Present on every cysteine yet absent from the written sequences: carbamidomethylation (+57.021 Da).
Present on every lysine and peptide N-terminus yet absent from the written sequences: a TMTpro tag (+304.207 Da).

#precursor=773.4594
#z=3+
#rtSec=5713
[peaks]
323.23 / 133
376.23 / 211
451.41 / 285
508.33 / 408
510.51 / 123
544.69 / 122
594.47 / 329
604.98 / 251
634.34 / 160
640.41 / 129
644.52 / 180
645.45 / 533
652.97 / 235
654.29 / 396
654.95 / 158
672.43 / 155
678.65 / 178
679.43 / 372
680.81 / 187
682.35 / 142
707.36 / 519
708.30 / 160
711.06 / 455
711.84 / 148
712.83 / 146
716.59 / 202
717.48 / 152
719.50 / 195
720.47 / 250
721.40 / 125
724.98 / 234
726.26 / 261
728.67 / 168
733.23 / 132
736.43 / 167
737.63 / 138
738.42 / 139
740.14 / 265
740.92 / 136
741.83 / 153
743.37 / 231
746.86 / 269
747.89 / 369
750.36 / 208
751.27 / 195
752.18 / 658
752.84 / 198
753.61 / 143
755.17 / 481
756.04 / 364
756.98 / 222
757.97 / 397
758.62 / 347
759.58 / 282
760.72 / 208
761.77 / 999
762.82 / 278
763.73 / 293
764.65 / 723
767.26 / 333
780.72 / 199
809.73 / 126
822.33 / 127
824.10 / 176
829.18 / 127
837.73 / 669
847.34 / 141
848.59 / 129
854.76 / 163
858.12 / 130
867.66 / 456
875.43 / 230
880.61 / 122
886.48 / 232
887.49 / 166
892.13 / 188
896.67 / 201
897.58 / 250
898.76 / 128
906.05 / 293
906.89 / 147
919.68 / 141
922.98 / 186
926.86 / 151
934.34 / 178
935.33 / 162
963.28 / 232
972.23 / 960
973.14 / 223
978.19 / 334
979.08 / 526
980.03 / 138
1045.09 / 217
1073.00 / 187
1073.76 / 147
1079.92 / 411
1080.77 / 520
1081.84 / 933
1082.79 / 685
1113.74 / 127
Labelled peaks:
* 972.23 = y15++
* 837.73 = b13++
* 645.45 = y3
* 508.33 = y2
* 758.62 = y4
* 906.05 = b14++
* 451.41 = y1
* 652.97 = b10++
* 886.48 = y5
* 376.23 = b1
* 824.10 = y12++
* 887.49 = y5 iso1
* 672.43 = b4
* 1113.74 = y7
* 510.51 = b7++
Possible identities:
  APQAPLHSVVQQLHGK: firm
Modified residues: only the fixed ones
Calculated mass: 2317.3516 Da

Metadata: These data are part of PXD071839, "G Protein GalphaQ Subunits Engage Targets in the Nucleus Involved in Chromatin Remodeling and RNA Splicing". Organism(s): Homo sapiens. Biotin labeling (500 µM, 1 h), streptavidin pulldown, on-bead trypsin digestion, TMT10plex labeling, high-pH reversed-phase fractionation into 8 fractions; nano-LC C18 on Orbitrap Fusion with multinotch SPS-MS3; Proteome Discoverer 2.4. Sample details: strain: HEK293A; material: cells; extract: streptavidin pulldown of biotinylated proteins; multiplexed conditions: Galphaq(Q209L)-TurboID, Galphaq(wild type)-TurboID, TurboID-CaaX control. Digested with trypsin. The mass spectrometer used was Orbitrap Fusion, with CID as the fragmentation method. The fragment scans are low resolution (about ±0.5 m/z).